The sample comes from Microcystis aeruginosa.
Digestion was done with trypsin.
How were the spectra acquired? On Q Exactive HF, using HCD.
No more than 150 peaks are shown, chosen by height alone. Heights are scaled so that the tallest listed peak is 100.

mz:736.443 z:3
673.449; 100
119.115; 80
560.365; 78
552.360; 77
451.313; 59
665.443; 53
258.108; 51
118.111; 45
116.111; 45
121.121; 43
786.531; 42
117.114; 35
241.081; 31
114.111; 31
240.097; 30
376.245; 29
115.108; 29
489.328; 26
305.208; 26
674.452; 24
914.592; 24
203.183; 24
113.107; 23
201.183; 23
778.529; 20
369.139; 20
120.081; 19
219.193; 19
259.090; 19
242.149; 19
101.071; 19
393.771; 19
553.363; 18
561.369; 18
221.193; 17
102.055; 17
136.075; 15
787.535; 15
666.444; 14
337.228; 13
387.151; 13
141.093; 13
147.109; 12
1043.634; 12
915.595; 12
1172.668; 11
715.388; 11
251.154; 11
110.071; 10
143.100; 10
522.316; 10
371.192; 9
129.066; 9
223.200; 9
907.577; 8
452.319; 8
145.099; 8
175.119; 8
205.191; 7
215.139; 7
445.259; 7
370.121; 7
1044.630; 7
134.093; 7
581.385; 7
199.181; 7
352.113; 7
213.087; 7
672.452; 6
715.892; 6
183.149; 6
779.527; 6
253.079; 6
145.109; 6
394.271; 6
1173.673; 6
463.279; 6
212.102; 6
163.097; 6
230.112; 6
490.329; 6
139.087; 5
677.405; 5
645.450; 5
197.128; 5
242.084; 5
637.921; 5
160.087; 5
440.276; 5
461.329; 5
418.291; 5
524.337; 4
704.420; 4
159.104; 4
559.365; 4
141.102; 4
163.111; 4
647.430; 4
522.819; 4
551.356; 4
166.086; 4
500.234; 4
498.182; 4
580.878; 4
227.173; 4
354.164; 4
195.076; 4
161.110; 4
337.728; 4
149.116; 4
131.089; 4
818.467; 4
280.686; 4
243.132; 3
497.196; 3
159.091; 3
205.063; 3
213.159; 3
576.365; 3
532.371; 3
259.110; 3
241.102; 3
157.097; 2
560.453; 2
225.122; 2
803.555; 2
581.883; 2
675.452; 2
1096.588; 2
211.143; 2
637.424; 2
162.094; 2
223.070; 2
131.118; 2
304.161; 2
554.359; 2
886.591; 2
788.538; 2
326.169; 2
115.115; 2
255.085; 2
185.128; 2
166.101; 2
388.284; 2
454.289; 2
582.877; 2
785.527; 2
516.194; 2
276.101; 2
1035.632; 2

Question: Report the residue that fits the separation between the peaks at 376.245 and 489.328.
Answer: Delta = 113.083; match: leucine or isoleucine (L/I) (residue mass 113.084).

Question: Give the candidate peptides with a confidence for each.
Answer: [+304.2054]-ALAILQEEQEIITK[+304.2054]
Chance of being right: 99%

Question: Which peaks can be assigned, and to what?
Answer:
673.449: b4
119.115: reporter
560.365: b3
552.360: y2
451.313: y1
665.443: y3
258.108: int. QE
118.111: reporter
116.111: reporter
121.121: reporter
786.531: b5
117.114: reporter
241.081: int. EE-H2O
114.111: reporter
240.097: int. QE-H2O
376.245: b1
115.108: reporter
489.328: b2
305.208: cleaved tag
674.452: b4 isotope
914.592: b6
113.107: reporter
778.529: y4
259.090: int. EE
242.149: int. LQ
101.071: imm Q
553.363: y2 isotope
561.369: b3 isotope
102.055: imm E
787.535: b5 isotope
666.444: y3 isotope
1043.634: b7
915.595: b6 isotope
1172.668: b8
371.192: int. LQE
907.577: y5
452.319: y1 isotope
215.139: int. IT
1044.630: b7 isotope
779.527: y4 isotope
1173.673: b8 isotope
230.112: int. QE-CO
490.329: b2 isotope
645.450: a4
197.128: int. IT-H2O
242.084: int. EE-H2O isotope
461.329: a2
647.430: y3-H2O
500.234: int. LQEE
227.173: int. IL
243.132: int. EI
532.371: a3
259.110: int. QE isotope
241.102: int. QE-H2O isotope
225.122: int. EI-H2O
675.452: b4 2nd isotope
886.591: a6
788.538: b5 2nd isotope
115.115: reporter
185.128: int. LA
454.289: y5²⁺
1035.632: y6

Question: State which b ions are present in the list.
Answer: b1, b2, b3, b4, b5, b6, b7 and b8.

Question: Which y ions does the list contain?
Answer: y1, y2, y3, y4, y5 and y6.

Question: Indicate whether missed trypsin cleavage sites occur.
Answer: Zero missed sites.